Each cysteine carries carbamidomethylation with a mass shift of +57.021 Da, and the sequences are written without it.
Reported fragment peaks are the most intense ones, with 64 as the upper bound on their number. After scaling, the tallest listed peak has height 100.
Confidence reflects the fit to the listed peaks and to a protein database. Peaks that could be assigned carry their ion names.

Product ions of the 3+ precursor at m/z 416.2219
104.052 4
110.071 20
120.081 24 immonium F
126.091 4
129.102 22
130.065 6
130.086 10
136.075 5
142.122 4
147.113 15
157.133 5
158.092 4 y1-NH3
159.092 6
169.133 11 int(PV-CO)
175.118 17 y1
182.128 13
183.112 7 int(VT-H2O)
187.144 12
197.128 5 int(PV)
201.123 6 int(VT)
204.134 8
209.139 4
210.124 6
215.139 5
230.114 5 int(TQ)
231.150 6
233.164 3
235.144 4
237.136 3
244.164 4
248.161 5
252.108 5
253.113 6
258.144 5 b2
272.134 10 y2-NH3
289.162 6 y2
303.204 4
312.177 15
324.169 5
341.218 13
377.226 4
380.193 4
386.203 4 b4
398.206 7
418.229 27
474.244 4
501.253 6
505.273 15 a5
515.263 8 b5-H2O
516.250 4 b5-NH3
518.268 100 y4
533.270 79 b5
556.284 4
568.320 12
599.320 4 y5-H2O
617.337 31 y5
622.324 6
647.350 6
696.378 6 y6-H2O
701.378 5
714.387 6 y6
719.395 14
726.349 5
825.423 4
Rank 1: KEGAFPVTQNR [confident]
Modified residues: none; Molecular formula: C54H87N17O17; Matched intensity: 52%; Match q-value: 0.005; Residues whose order the peaks leave open: K1-E2, G3-A4, T8-Q9

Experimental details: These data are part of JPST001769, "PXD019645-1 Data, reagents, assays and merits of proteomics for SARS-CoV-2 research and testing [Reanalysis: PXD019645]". The proteins underwent trypsin digestion. Instrument used: Orbitrap Fusion Lumos.